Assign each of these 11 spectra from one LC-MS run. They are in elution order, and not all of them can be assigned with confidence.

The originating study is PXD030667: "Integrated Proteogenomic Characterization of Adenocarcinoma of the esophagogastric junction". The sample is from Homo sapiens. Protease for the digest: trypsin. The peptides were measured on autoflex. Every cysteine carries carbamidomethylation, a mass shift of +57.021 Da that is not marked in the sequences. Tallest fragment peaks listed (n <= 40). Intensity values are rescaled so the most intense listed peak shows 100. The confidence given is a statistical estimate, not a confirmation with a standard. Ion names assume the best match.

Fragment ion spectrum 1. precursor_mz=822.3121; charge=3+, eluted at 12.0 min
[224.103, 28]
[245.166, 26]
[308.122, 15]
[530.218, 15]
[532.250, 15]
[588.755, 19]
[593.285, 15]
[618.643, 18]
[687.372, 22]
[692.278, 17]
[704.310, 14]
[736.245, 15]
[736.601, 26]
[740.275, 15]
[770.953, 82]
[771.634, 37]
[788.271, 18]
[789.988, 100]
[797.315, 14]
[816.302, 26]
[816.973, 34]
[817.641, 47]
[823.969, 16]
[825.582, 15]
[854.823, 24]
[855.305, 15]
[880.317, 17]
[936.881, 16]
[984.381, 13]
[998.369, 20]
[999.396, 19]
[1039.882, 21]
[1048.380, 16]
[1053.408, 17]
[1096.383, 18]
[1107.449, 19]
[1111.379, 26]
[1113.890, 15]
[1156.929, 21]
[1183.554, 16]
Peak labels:
687.372 → y6
797.315 → y13^2
854.823 → y14^2 +D
1048.380 → y17^2 +EEE
770.953 → y19^3 +SQ
1111.379 → b19^2
999.396 → y17-H3PO4^2
1039.882 → y17-NH3^2
224.103 → b3-H2O
740.275 → b7-NH3
855.305 → b8-NH3
816.302 → precursor-H2O^3
530.218 → int. EEDR
Best match: GPSQEEEDNHS(+79.97)DEEDRASEPK
Confidence in the match: fairly high
Other contenders: GPSQEEEDNHSDEEDRAS(+79.97)EPK - very low
Mass error: -6.3 ppm | Source protein: Zinc finger CCCH domain-containing protein 18 (ZC3H18, Q86VM9)

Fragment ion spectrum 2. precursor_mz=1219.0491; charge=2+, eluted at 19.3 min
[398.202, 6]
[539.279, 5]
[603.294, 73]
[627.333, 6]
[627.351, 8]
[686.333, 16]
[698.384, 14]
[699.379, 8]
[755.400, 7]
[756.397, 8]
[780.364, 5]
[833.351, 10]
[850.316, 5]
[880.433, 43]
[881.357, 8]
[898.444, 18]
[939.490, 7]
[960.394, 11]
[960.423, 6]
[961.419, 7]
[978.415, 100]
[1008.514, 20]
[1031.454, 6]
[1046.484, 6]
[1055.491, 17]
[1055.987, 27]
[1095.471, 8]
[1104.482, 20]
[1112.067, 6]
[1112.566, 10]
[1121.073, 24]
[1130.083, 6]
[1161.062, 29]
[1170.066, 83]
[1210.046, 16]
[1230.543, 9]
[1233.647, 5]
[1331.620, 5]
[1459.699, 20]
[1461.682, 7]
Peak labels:
603.294 → y5
881.357 → y7 +PT(+79.97)
978.415 → y8 +P
1104.482 → y20^2
627.351 → b6
698.384 → b7 +A
755.400 → b8 +G
939.490 → b10 +PS
1331.620 → b13 +S(+79.97)PQ
1459.699 → b14 +K
1095.471 → b20^2
686.333 → y6-H3PO4
880.433 → y8-H3PO4
960.394 → y8-H2O
833.351 → y14-NH3^2
1055.491 → y20-H3PO4^2
539.279 → b5-NH3
1008.514 → b11-H3PO4
1233.647 → b13-H3PO4
1046.484 → b20-H3PO4^2
1170.066 → precursor-H3PO4^2
1210.046 → precursor-H2O^2
398.202 → int. PTQA
1055.987 → y20-H3PO4^2 isotope
Best match: TKPTQAAGPSS(+79.97)PQKPPT(+79.97)PEETK
Confidence in the match: high
Other contenders: n/a
Mass error: -5.7 ppm | Source protein: DNA repair protein XRCC1 (XRCC1, P18887)

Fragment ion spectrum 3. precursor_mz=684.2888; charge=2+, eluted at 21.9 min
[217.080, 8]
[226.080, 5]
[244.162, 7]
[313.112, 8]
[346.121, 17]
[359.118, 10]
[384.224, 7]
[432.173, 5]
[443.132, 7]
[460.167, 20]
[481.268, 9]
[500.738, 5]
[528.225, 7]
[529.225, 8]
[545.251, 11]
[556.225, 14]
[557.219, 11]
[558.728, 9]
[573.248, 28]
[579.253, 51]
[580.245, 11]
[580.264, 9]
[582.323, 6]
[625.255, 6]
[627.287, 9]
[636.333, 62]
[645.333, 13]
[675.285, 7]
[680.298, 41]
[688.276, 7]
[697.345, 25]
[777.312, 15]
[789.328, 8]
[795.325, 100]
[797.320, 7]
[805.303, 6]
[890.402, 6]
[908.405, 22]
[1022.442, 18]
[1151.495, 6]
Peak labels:
244.162 → y2 +PK
579.253 → y5 +PGT(+79.97)
680.298 → y6 +T
795.325 → y7 +D
908.405 → y8 +I
1022.442 → y9 +N
1151.495 → y10 +E
217.080 → b2 +TD
346.121 → b3 +E
460.167 → b4 +N
573.248 → b5 +I
688.276 → b6 +D
789.328 → b7 +T
384.224 → y4-H3PO4
481.268 → y5-H3PO4
582.323 → y6-H3PO4
697.345 → y7-H3PO4
777.312 → y7-H2O
890.402 → y8-H2O
625.255 → y11-NH3^2
443.132 → b4-NH3
556.225 → b5-NH3
432.173 → a4
545.251 → a5
675.285 → precursor-H2O^2
359.118 → int. DEN
Best match: TDENIDTPGT(+79.97)PK
Confidence in the match: high
Other contenders: n/a
Mass error: -1.7 ppm | Source protein: Aftiphilin (AFTPH, Q6ULP2)

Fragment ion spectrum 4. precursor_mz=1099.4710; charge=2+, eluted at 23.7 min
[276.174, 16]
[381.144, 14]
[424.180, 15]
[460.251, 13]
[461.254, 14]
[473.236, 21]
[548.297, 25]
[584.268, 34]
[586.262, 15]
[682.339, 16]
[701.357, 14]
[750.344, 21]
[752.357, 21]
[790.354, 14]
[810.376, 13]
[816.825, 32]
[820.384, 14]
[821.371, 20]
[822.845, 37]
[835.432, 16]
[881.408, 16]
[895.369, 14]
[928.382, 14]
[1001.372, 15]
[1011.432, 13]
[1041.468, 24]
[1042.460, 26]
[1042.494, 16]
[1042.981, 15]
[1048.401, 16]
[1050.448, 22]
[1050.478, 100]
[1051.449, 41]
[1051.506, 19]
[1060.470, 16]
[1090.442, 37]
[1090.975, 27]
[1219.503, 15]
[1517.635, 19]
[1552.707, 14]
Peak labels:
835.432 → y7
1051.506 → y9 +SE
1517.635 → y13
473.236 → b5
750.344 → b8-H3PO4
1552.707 → b16-H3PO4
816.825 → b16-H2O^2
1050.478 → precursor-H3PO4^2
1090.975 → precursor-NH3^2
Best match: KSEAGHAS(+79.97)SPDSEVTSLCQK
Confidence in the match: low
Other contenders: KSEAGHASS(+79.97)PDSEVTSLCQK - very low
Source protein: Zinc finger CCHC domain-containing protein 8 (ZCCHC8, Q6NZY4)

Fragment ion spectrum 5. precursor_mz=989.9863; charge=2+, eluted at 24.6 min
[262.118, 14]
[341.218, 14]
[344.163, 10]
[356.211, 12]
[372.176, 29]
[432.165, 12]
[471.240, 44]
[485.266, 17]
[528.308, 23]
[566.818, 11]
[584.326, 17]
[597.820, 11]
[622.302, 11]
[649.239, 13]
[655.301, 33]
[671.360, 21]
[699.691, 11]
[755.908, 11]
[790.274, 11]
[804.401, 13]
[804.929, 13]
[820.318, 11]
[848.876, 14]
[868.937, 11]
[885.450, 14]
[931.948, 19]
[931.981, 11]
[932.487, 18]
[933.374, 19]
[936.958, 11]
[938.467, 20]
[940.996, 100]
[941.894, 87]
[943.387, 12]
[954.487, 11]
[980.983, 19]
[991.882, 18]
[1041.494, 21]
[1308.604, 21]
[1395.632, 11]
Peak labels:
938.467 → y8
1308.604 → y12
1395.632 → y13 +S
804.401 → y15^2 +VL
868.937 → y16^2 +E
372.176 → b3 +IEE
471.240 → b4 +V
584.326 → b5 +L
671.360 → b6 +S
954.487 → b9 +PEG
1041.494 → b10 +S
528.308 → y5-H3PO4
940.996 → precursor-H3PO4^2
980.983 → precursor-H2O^2
Best match: IEEVLSPEGSPSKS(+79.97)PSKK
Confidence in the match: low
Other contenders: IEEVLSPEGSPSKSPS(+79.97)KK - low
Source protein: Gamma-adducin (ADD3, Q9UEY8)

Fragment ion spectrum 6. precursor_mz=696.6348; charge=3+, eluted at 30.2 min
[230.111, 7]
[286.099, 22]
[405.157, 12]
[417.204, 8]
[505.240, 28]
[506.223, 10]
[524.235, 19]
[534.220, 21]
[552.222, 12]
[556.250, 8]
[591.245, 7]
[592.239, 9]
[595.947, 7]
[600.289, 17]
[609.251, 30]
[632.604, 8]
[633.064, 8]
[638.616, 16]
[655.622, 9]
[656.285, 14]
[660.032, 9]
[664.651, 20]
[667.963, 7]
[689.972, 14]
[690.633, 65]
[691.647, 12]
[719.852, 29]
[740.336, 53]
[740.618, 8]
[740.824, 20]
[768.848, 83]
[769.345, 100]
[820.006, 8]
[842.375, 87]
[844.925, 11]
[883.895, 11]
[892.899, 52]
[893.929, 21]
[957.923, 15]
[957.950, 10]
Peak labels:
505.240 → y4
656.285 → y11^2
740.336 → y13^2 +PA
768.848 → y14^2 +G
842.375 → y15^2 +F
892.899 → y16^2 +T
638.616 → y17^3 +E
405.157 → b4
552.222 → b5 +F
609.251 → b6 +G
719.852 → y14-H3PO4^2
883.895 → y16-H2O^2
286.099 → b3-H2O
534.220 → b5-H2O
591.245 → b6-H2O
524.235 → a5
690.633 → precursor-H2O^3
769.345 → y14^2 isotope
Best match: SSETFGPAGVRS(+79.97)PTEPTCK
Confidence in the match: medium
Other contenders: SSETFGPAGVRSPT(+79.97)EPTCK - very low
Source protein: Bridge-like lipid transfer protein family member 1 (BLTP1, Q2LD37)

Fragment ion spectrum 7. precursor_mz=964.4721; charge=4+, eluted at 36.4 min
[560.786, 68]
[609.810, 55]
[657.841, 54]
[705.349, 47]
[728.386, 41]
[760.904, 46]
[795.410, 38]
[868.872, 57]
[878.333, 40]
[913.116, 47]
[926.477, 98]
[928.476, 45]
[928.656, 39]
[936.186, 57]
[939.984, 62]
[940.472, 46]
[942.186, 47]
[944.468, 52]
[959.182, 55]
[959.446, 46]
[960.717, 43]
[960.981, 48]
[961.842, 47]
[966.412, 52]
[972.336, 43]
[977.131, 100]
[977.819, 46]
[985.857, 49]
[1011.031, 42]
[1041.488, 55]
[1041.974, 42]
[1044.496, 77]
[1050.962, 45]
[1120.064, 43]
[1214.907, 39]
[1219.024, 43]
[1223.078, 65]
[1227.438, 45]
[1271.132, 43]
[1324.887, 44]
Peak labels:
760.904 → y17^2
1041.488 → y22^2
977.131 → y31^3
926.477 → b9
560.786 → b11^2 +PP
657.841 → b13^2 +PP
795.410 → y18-H3PO4^2
1011.031 → b21-H2O^2
939.984 → precursor-H3PO4^4
Best match: LYELHAAGAPPPPPPGHAPAPES(+79.97)PRPGSGSGSGPGLAPAR
Confidence in the match: very low
Other contenders: LYELHAAGAPPPPPPGHAPAPESPRPGSGSGS(+79.97)GPGLAPAR - very low; LYELHAAGAPPPPPPGHAPAPESPRPGSGS(+79.97)GSGPGLAPAR - very low

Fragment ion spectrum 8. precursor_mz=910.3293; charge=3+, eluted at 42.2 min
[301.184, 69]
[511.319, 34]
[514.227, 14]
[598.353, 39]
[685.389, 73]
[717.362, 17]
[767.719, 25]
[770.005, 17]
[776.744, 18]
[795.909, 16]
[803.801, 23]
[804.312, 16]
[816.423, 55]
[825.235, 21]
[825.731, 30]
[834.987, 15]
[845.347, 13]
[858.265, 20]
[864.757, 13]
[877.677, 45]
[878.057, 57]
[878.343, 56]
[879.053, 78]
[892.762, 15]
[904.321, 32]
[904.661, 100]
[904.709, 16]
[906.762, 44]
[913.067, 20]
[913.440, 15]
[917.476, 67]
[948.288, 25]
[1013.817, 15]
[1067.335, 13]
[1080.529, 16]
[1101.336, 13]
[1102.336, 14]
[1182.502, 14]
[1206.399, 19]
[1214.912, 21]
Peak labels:
301.184 → y3 +PGK
511.319 → y5 +PL
598.353 → y6 +S
685.389 → y7 +S
816.423 → y8 +M
917.476 → y9 +T
1080.529 → y10 +Y
858.265 → b7
767.719 → b12^2
825.235 → b13^2 +D
906.762 → b14^2 +Y
1214.912 → b20^2
948.288 → b15-H2O^2
1013.817 → b16-H2O^2
1101.336 → b18-NH3^2
1206.399 → b20-NH3^2
877.677 → precursor-H3PO4^3
904.321 → precursor-H2O^3
904.661 → precursor-NH3^3
825.731 → b13^2 isotope
Best match: LDSS(+79.97)EMDHS(+79.97)ENEDYTMSSPLPGK
Confidence in the match: very low
Other contenders: LDS(+79.97)SEMDHS(+79.97)ENEDYTMSSPLPGK - very low; LDS(+79.97)S(+79.97)EMDHSENEDYTMSSPLPGK - very low
Source protein: Sister chromatid cohesion protein PDS5 homolog B (PDS5B, Q9NTI5)

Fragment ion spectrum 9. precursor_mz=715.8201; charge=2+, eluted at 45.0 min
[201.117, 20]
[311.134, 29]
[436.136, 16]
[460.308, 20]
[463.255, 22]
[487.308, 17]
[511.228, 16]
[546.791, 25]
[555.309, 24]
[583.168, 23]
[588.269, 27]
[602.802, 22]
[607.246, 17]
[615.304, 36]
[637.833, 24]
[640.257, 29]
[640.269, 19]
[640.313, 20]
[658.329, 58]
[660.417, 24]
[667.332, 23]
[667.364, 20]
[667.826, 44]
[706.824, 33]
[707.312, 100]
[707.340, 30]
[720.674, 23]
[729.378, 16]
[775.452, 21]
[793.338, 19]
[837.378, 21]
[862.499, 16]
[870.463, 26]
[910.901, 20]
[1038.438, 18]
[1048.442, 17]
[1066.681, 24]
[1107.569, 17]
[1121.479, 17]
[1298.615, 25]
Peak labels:
460.308 → y4
660.417 → y6 +SI
775.452 → y7 +D
862.499 → y8 +S
602.802 → y12-H3PO4^2
706.824 → precursor-H2O^2
707.312 → precursor-NH3^2
Best match: QAS(+79.97)SDSDSILSLK
Confidence in the match: low
Other contenders: QASS(+79.97)DSDSILSLK - low
Source protein: Adenomatous polyposis coli protein (APC, P25054)

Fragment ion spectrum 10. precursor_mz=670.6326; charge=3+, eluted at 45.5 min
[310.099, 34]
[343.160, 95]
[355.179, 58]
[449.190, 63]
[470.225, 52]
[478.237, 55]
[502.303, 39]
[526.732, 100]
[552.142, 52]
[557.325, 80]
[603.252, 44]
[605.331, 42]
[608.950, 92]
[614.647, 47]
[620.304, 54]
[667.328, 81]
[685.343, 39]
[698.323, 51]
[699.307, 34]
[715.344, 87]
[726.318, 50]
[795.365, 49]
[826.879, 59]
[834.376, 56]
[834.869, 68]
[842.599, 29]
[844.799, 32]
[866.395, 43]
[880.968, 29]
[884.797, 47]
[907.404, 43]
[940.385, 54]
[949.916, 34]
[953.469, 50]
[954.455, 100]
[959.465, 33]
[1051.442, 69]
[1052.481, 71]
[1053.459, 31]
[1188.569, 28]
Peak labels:
449.190 → y7^2
1051.442 → y9 +PG
834.376 → y14^2
343.160 → b3 +LND
715.344 → b6 +PFQ
959.465 → b8 +PF
685.343 → y6-H3PO4
953.469 → y9-H3PO4
940.385 → y16-NH3^2
698.323 → b6-NH3
795.365 → b7-NH3
Best match: LNDPFQPFPGNDS(+79.97)PKEK
Confidence in the match: fairly high
Other contenders: n/a
Mass error: -8.6 ppm | Source protein: Epidermal growth factor receptor substrate 15 (EPS15, P42566)

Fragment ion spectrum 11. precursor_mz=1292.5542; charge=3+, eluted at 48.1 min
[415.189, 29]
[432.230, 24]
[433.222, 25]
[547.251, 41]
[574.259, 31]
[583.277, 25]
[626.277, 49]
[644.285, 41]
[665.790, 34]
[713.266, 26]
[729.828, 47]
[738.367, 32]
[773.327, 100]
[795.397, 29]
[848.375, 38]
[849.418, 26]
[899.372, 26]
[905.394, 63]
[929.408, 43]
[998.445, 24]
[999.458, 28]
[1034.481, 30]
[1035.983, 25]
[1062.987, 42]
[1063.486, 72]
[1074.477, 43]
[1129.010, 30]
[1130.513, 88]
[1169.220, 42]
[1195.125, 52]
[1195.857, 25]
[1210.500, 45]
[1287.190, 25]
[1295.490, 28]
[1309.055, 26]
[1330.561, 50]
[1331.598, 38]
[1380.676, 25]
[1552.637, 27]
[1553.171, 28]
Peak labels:
547.251 → y5
848.375 → y8 +DSV
905.394 → y9 +G
1130.513 → y12 +GPA
1330.561 → y14 +AE
665.790 → y14^2
729.828 → y15^2 +Q
929.408 → y19^2
1034.481 → y21^2 +PL
1062.987 → y22^2 +G
644.285 → b7
773.327 → b8 +E
998.445 → b11 +GPA
415.189 → y4-NH3
626.277 → b7-H2O
999.458 → b11 isotope
1063.486 → y22^2 isotope
Best match: VGDSVDAEGPAGDS(+79.97)VDAEGPLGDNIQAEGPAGDSVDAEGR
Confidence in the match: fairly high
Other contenders: n/a
Mass error: +3.0 ppm | Source protein: Chloride intracellular channel protein 6 (CLIC6, Q96NY7)